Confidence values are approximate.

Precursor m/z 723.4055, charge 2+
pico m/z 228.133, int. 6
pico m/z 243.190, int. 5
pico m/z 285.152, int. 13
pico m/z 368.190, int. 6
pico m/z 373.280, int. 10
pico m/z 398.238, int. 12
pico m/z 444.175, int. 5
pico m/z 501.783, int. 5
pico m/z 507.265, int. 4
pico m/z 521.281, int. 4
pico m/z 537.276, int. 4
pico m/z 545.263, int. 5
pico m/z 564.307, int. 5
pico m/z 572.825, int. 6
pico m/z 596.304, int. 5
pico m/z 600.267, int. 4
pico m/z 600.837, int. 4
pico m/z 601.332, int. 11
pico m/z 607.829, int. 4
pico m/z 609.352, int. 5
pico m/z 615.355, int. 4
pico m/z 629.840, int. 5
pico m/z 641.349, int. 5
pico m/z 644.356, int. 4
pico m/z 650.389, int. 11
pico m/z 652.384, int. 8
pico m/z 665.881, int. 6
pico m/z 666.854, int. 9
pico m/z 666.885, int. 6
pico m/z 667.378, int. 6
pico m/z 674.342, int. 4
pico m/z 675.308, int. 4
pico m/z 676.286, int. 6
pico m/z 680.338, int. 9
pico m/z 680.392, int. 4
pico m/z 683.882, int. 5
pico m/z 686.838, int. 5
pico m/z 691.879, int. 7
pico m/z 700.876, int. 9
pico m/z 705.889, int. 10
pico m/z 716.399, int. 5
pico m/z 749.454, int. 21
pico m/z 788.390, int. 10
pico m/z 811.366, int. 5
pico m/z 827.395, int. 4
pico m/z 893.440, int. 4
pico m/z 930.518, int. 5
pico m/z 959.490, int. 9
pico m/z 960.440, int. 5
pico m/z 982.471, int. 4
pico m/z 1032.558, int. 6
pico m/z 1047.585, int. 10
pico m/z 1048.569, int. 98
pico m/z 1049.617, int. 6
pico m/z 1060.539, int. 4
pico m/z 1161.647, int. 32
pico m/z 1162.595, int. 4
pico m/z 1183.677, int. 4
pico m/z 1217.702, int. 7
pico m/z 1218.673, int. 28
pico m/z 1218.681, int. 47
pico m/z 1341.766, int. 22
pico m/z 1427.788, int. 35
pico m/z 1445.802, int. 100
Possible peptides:
- NLGLN(-nh3)TTVNYILK (prob. 0.70)
Peak labels:
- b2, 228.133
- b3, 285.152
- y3, 373.280
- b4, 398.238
- y10-NH3++, 572.825
- b6, 596.304
- y11-H2O++, 600.837
- y11-NH3++, 601.332
- y5, 650.389
- y6, 749.454
- b9-NH3, 893.440
- y9, 1048.569
- y10, 1161.647
- y11, 1218.673
- precursor, 1445.802

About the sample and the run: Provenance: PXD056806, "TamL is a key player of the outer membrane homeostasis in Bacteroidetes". The sample comes from Flavobacterium johnsoniae. The sample: medium: CYE medium. Proteolysis: trypsin. Which instrument? timsTOF Pro.